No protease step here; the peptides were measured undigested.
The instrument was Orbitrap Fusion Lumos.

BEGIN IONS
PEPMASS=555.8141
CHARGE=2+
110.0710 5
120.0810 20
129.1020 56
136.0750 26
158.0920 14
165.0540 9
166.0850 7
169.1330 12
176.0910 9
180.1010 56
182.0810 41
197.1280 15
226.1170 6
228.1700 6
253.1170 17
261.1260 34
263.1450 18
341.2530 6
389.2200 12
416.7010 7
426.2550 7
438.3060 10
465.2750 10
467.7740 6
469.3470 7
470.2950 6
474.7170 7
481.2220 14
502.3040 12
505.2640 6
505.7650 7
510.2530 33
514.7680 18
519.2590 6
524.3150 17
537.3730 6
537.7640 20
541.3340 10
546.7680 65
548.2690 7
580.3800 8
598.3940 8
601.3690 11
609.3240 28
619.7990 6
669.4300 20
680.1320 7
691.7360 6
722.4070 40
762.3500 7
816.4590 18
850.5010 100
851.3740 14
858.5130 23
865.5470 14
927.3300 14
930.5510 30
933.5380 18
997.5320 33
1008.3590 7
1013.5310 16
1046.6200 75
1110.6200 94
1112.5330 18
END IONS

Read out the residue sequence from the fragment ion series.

The 2+ precursor ion, m/z 555.8141, has neutral mass 1109.614 Da.

y-ion ladder, read starting at the C-terminus, from H2O plus a proton (19.018):
y1 182.0810: +163.0632 = Y
y2 253.1170: +71.0360 = A
y4 510.2530: +257.1360 = a gap that may be A + W, or E + K, or R + T (this step gives no order)
y5 609.3240: +99.0710 = V
y6 722.4070: +113.0830 = L/I
y7 850.5010: +128.0940 = K
y8 997.5320: +147.0310 = M(+15.99)
From the final y ion to the full peptide (MH+): 113.09 = L/I

We read the b series from the N-terminus, starting from a proton (1.007):
b2 261.1260: +260.1187 = a gap that may be L/I + M(+15.99), or P + Y (this step gives no order)
b3 389.2200: +128.0940 = K
b4 502.3040: +113.0840 = L/I
b5 601.3690: +99.0650 = V
b7 858.5130: +257.1440 = a gap that may be E + K, or R + T (this step gives no order)
From the final b ion to the full peptide (MH+, water subtracted): 234.10 = a gap that may be A + Y, or F + S, or H + P (this step gives no order)

So far the sequence reads LM(+15.99)KLV<257.1440>AY, with masses in place of the unread parts. L stands for leucine or isoleucine, which have the same mass.

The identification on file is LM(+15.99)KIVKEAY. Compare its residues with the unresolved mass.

KE accounts for the 257.1440 gap (calc. 257.138).
Total: 1109.615 Da calculated, 1109.614 Da from the precursor.

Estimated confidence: 99%
Marked peaks: y1+ 182.0810, y2+ 253.1170, y4+ 510.2530, y5+ 609.3240, y6+ 722.4070, y7+ 850.5010, y8+ 997.5320, b2+ 261.1260, b3+ 389.2200, b4+ 502.3040, b5+ 601.3690, b7+ 858.5130, b8++ 465.2750, y8-CH4SO+ 933.5380, b2-CH4SO+ 197.1280, b4-CH4SO+ 438.3060, b5-CH4SO+ 537.3730, b8-CH4SO+ 865.5470, precursor+ 1110.6200, int(KIV) 341.2530, int(KIVK) 469.3470, int(IVKE) 470.2950, imm. Y 136.0750